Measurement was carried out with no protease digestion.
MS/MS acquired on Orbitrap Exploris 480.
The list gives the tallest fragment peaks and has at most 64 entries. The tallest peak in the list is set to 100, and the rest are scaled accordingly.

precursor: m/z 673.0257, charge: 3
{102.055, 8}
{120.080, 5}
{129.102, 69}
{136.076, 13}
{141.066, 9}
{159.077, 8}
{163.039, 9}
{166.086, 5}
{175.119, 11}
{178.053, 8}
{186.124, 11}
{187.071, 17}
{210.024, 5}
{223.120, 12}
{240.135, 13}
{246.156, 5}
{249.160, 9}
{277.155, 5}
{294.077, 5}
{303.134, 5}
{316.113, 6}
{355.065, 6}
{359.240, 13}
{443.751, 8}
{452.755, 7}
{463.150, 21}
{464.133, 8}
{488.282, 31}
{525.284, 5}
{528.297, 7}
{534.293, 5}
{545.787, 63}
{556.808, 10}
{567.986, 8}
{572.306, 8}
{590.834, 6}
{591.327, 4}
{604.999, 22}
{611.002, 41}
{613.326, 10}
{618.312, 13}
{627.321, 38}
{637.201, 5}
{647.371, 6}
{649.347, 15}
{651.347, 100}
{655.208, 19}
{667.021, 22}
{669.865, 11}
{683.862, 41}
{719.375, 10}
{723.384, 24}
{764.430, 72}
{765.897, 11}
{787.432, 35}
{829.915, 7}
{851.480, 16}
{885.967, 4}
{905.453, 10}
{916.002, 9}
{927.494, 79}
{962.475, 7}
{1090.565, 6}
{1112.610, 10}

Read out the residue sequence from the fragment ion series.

The precursor at m/z 673.0257, charge 3+, has a neutral mass of 2016.055 Da.

Reading the y ions from the C-terminus, with water plus a proton (19.018) as the start:
y1 175.119: +156.101 = R
y2 246.156: +71.037 = A
y3 359.240: +113.084 = L/I
y4 488.282: +129.042 = E
y5 651.347: +163.065 = Y
y6 764.430: +113.083 = L/I
y7 927.494: +163.064 = Y
y9 1112.610: +185.116 = a gap, perhaps G + K
Last y ion to MH+: 904.45 = a stretch that the mass alone does not identify

b series, read from the N-terminus, beginning at a proton (1.007):
b? 187.071: +186.064 = a gap, perhaps W, or A + D, or E + G
b? 316.113: +129.042 = E
b? 572.306: +256.193 = a mass that would fit K + K
b? 719.375: +147.069 = F
b? 905.453: +186.078 = W
b? 962.475: +57.022 = G
b? 1090.565: +128.090 = K

What the steps support is [186.064]E[256.193]FWGKYLYELAR; they leave the rest open. I and L are not distinguished.

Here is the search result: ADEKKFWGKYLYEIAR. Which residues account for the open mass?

AD weighs 186.064, for the gap of 186.064.
KK weighs 256.190, for the gap of 256.193.
The whole peptide comes to 2016.047 Da, against 2016.055 measured.

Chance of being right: 99%
Interpreted peaks:
ion	m/z
imm(E)	102.055
imm(F)	120.080
imm(Y)	136.076
a2	159.077
y1	175.119
int. GK	186.124
b2	187.071
y2	246.156
int. YL-CO	249.160
int. YL	277.155
b3	316.113
y3	359.240
y4	488.282
y8²⁺	528.297
b9²⁺	545.787
y9²⁺	556.808
y13³⁺	567.986
b5	572.306
y14³⁺	611.002
b10-H2O²⁺	618.312
b10²⁺	627.321
y15³⁺	649.347
y5	651.347
precursor-H2O³⁺	667.021
b11²⁺	683.862
b6	719.375
y11²⁺	723.384
y6	764.430
y12²⁺	787.432
b13²⁺	829.915
y13²⁺	851.480
b7	905.453
y14²⁺	916.002
y7	927.494
b8	962.475
b9	1090.565
y9	1112.610